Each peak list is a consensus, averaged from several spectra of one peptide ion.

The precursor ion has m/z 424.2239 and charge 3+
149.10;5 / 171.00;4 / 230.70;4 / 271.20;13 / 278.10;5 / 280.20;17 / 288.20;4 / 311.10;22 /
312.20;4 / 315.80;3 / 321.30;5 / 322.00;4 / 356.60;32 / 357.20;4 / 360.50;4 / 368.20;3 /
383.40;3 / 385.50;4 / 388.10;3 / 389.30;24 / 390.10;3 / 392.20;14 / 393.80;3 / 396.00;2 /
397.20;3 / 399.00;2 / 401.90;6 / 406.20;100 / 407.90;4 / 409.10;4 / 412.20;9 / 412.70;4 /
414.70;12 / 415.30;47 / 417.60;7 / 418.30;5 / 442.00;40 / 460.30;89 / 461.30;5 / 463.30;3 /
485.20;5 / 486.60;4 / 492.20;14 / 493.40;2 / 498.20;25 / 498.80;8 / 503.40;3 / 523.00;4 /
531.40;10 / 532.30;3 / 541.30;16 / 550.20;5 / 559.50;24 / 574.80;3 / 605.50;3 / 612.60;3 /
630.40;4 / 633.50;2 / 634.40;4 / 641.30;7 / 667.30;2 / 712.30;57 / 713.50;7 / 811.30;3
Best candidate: HITEC[Carbamidomethyl]AVATLR, 99%
Explained intensity: 59%
Cleavages seen: 5 of 10
Residues whose order the peaks leave open: H1-C5, L10-R11
Matched peaks:
149.10;5 ? / 171.00;4 ? / 230.70;4 ? / 271.20;13 y2-NH3 or y5-H2O++ / 278.10;5 ? / 280.20;17 y5++ / 288.20;4 y2 / 311.10;22 ? /
312.20;4 ? / 315.80;3 y6++ / 321.30;5 b5++ / 322.00;4 ? / 356.60;32 b6++ / 357.20;4 ? / 360.50;4 ? / 368.20;3 ? /
383.40;3 ? / 385.50;4 ? / 388.10;3 ? / 389.30;24 y3 / 390.10;3 y3 M+1 / 392.20;14 ? / 393.80;3 ? / 396.00;2 ? /
397.20;3 ? / 399.00;2 ? / 401.90;6 ? / 406.20;100 b7++ / 407.90;4 ? / 409.10;4 ? / 412.20;9 ? / 412.70;4 ? /
414.70;12 ? / 415.30;47 ? / 417.60;7 ? / 418.30;5 ? / 442.00;40 b8++ / 460.30;89 y4 / 461.30;5 y4 M+1 / 463.30;3 b4-H2O /
485.20;5 ? / 486.60;4 ? / 492.20;14 b9++ / 493.40;2 ? / 498.20;25 ? / 498.80;8 ? / 503.40;3 ? / 523.00;4 ? /
531.40;10 ? / 532.30;3 ? / 541.30;16 ? / 550.20;5 ? / 559.50;24 y5 / 574.80;3 ? / 605.50;3 ? / 612.60;3 ? /
630.40;4 y6 / 633.50;2 ? / 634.40;4 ? / 641.30;7 b5 / 667.30;2 ? / 712.30;57 b6 / 713.50;7 ? / 811.30;3 ?

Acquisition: The biological material was derived from Schizosaccharomyces pombe. The fragmentation method was CID. Fragment m/z values are accurate only to about 0.5.